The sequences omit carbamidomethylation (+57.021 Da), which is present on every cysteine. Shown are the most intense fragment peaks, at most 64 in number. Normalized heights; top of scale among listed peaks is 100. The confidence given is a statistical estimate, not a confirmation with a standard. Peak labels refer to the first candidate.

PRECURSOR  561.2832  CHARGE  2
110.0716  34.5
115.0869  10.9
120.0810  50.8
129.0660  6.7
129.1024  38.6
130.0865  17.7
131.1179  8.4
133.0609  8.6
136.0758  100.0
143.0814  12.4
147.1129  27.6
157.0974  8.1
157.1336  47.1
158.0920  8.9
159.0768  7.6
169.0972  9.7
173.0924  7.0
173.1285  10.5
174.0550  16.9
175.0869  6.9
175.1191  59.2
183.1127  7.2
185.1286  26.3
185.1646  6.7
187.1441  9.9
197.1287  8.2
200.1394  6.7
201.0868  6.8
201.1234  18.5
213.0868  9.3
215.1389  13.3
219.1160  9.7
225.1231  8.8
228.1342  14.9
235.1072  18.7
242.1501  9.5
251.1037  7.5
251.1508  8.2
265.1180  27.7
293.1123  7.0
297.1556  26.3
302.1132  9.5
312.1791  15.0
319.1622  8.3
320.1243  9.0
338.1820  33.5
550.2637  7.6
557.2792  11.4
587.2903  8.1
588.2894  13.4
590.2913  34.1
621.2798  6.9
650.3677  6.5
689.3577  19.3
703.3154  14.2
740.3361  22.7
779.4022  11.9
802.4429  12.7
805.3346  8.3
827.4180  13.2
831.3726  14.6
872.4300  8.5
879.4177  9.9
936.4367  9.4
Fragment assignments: y1 +R = 175.1191 | y5 = 650.3677 | y6 +E = 779.4022 | b2 +AA = 143.0814 | y1-NH3 = 158.0920 | a2 = 115.0869
Candidate: AAAEELTW(+3.99)AR 35%

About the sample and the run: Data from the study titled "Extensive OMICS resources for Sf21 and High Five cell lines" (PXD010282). Species in the dataset: Spodoptera frugiperda and Trichoplusia ni. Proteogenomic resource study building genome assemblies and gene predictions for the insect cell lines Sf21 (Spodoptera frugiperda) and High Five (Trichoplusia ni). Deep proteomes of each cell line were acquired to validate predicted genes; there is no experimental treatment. Recorded for this sample: strain: Sf21; material: cells; extract: tryptic peptides, high pH reversed-phase prefractionated; method: MaxQuant Andromeda peak list, HCD FTMS. Peptides were generated by digestion with trypsin. Fragment m/z values are singly charged equivalents where a charge could be assigned, and as recorded otherwise.